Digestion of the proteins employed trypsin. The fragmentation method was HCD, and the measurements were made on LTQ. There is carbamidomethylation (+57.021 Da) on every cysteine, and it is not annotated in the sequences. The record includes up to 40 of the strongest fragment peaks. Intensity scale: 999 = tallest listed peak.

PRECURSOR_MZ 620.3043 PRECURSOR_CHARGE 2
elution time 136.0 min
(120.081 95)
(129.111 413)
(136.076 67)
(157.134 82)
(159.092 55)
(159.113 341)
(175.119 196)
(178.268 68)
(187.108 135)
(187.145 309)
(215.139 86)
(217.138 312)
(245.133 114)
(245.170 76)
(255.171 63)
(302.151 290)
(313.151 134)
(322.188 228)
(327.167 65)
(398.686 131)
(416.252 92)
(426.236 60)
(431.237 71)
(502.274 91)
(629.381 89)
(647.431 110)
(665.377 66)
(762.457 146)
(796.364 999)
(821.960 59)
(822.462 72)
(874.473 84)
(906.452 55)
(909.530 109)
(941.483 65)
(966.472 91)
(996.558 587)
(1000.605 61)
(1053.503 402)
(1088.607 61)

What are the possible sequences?
SVSGLPFDDFR
Probability correct: 0.99

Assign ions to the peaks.
ion	m/z
y(6)	796.364
y(9)	1053.503
a(2)	159.113
y(2)	322.188
y(1)	175.119
b(2)	187.108
b(4)-H2O	313.151
y(6) 2+	398.686
F immonium	120.081
y(8)	966.472
b(5)-H2O	426.236

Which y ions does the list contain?
y1, y2, y6, y8 and y9.

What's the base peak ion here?
Ion y(6) is the peak at m/z 796.364: the last 6 residues (PFDDFR), charge 1+.

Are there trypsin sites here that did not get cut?
It has none.

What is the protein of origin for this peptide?
Nicotinate-nucleotide--dimethylbenzimidazole phosphoribosyltransferase (cobT, Q2K7G6), residues 2 to 12.